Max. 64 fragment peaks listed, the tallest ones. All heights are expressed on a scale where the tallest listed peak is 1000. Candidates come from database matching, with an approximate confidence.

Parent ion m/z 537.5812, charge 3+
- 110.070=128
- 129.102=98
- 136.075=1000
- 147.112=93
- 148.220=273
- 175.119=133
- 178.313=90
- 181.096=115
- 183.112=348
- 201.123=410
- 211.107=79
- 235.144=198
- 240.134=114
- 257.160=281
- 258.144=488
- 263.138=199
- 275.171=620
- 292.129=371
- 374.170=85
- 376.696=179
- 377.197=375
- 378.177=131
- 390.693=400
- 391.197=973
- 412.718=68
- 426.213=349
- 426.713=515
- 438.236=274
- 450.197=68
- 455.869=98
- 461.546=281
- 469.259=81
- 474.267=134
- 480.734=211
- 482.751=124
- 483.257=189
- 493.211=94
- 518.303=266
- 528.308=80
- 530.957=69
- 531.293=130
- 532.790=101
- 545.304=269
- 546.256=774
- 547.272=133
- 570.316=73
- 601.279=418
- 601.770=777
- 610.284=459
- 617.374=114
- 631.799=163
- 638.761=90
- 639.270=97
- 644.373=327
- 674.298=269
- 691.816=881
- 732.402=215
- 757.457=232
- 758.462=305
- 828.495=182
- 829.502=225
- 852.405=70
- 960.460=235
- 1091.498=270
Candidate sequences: {"EVYQMC[Nethylmaleimide]DVTNRK": 0.99}
Molecular formula: C67H107N19O23S2
Theoretical neutral mass: 1609.7229 Da
Mass error: -0.7 ppm
Explained intensity: 45%
Cleavages seen: 8 of 11
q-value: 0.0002
Observed mass: 1609.722 Da
Peak identities: y1-H2O at 129.102; immonium Y at 136.075; y1 at 147.112; a2 at 201.123; b2-H2O at 211.107; b3-H2O at 374.170; int VYQ at 391.197; y10(3+) at 461.546; y7(2+) at 480.734; y4 at 518.303; y8(2+) at 546.256; y9-H2O(2+) at 601.279; y9-NH3(2+) at 601.770; y9(2+) at 610.284; y5 at 617.374; y10(2+) at 691.816; y6 at 732.402; y7 at 960.460; y8 at 1091.498
Probably mixed in: ERPYPHAIVAGIER, charge 3, m/z 536.63; its peaks: y1 at 175.119; y4 at 474.267; y5 at 545.304; y6 at 644.373; y7 at 757.457; y8 at 828.495

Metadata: The study's record names Yarrowia lipolytica and Rhodotorula toruloides. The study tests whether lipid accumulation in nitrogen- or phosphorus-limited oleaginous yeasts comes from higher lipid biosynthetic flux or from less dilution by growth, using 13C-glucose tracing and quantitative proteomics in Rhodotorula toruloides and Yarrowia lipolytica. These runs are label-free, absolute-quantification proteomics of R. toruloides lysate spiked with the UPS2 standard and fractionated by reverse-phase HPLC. Experimental condition: strain: IFO0880; material: cells; method: label-free data-dependent acquisition, Orbitrap Fusion Lumos. Proteolysis was carried out with trypsin. These are HCD spectra.